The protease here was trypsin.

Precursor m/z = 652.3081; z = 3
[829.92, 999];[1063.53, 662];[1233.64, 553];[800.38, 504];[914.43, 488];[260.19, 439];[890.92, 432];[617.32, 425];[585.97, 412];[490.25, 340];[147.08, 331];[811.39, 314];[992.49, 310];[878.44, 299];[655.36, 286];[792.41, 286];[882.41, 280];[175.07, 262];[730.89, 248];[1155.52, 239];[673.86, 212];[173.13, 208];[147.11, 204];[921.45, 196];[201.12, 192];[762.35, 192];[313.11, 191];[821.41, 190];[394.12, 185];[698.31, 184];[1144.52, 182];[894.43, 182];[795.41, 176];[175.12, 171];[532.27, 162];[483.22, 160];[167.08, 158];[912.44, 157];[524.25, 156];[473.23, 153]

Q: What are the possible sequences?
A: SSSGLHELTENFYDDIK (near certain)

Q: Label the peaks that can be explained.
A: a2 at 147.08 | y1 at 147.11 | b2 at 175.07 | y2 at 260.19 | internal-YDD at 394.12 | y4 at 490.25 | b7 at 698.31 | y12 2+ at 762.35 | y6 at 800.38 | b8 at 811.39 | y15-NH3 2+ at 882.41 | y15 2+ at 890.92 | b9-H2O at 894.43 | b9 at 912.44 | y7 at 914.43 | y9 at 1144.52 | b11 at 1155.52